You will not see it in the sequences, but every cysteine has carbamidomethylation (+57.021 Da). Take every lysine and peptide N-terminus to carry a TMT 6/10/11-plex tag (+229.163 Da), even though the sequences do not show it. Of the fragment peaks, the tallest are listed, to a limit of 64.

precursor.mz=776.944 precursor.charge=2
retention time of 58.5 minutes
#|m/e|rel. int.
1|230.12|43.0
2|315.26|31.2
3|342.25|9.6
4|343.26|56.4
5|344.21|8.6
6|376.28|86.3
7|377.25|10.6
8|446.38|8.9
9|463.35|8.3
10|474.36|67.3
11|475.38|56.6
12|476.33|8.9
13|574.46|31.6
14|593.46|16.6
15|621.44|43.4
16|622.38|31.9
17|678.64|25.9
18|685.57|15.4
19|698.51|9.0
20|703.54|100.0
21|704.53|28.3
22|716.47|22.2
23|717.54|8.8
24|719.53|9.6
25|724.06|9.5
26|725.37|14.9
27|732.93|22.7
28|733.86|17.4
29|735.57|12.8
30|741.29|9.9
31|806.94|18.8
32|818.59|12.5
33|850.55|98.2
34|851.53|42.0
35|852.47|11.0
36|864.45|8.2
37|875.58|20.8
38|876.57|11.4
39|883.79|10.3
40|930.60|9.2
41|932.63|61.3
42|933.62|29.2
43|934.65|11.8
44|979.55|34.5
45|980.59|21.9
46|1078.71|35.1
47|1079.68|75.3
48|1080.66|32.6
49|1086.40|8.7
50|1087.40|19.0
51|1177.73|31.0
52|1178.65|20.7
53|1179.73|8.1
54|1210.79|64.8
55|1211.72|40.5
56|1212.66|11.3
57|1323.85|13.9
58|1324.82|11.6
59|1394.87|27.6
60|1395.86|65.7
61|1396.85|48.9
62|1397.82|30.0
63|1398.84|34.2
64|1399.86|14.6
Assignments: 703.54 y(4) | 850.55 b(6) | 376.28 y(1) | 1079.68 y(8) | 474.36 b(2) | 1210.79 y(9) | 932.63 y(7) | 343.26 b(1) | 621.44 b(3) | 851.53 b(6) M+1 | 1211.72 y(9) M+1 | 1078.71 b(8) | 979.55 b(7) | 1080.66 y(8) M+1 | 574.46 y(3) | 315.26 a(1) | 1177.73 b(9) | 933.62 y(7) M+1 | 704.53 y(4) M+1 | 980.59 b(7) M+1 | 875.58 y(6) | 1178.65 b(9) M+1 | 593.46 a(3) | 685.57 y(4)-H2O | 735.57 b(5) | 818.59 y(5) | 876.57 y(6) M+1 | 377.25 y(1) M+1 | 446.38 a(2)
Matches:
1. IMFGGDEVVK	firm
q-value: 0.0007
Measured neutral mass: 1551.873 Da

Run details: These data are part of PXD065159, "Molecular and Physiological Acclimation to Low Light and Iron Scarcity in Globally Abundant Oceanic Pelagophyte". Sample from Pelagomonas calceolata. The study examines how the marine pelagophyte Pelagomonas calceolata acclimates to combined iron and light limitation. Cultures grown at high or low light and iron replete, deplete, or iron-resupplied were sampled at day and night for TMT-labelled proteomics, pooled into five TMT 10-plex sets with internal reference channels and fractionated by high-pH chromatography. Recorded for this sample: strain: CCMP1756; material: cells; medium: Aquil synthetic seawater; mixed conditions: iron replete, deplete and resupply at high and low light, day and night, plus pooled reference; fraction: 3. Proteins were digested with trypsin. The instrument was LTQ Orbitrap Velos, and the fragmentation method was CID. MS2 resolution: low (0.5 m/z tolerance).